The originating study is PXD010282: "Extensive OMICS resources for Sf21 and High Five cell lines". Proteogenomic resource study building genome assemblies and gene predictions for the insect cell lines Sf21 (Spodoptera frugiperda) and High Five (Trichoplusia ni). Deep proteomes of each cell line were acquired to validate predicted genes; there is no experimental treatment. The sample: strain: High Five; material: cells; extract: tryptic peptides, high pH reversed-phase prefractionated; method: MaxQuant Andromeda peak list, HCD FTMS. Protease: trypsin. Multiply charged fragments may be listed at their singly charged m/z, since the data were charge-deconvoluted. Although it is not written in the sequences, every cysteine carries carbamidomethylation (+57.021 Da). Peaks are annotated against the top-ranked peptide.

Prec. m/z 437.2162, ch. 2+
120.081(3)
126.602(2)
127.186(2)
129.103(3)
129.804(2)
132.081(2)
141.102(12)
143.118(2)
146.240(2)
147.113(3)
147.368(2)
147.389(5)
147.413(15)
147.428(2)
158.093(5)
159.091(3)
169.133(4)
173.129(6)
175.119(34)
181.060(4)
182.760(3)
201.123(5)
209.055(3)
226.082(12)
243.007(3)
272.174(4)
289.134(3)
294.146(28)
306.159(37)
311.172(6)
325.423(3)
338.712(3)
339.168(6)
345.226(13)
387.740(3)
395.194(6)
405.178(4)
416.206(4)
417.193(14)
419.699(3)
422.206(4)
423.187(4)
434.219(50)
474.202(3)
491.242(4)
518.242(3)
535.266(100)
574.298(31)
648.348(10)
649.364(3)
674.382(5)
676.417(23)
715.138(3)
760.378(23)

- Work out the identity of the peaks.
  175.119 y1 +R, 306.159 y2 +M, 434.219 y3 +Q, 535.266 y4 +T, 648.348 y5 +L, 226.082 b2 +[Gln->pyro-Glu]-QN, 339.168 b3 +L, 158.093 y1-NH3, 289.134 y2-NH3, 416.206 y3-H2O, 417.193 y3-NH3, 518.242 y4-NH3, 209.055 b2-NH3, 422.206 b4-H2O, 423.187 b4-NH3, 311.172 a3

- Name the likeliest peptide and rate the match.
  [Gln->pyro-Glu]-QNLTQMR, very strong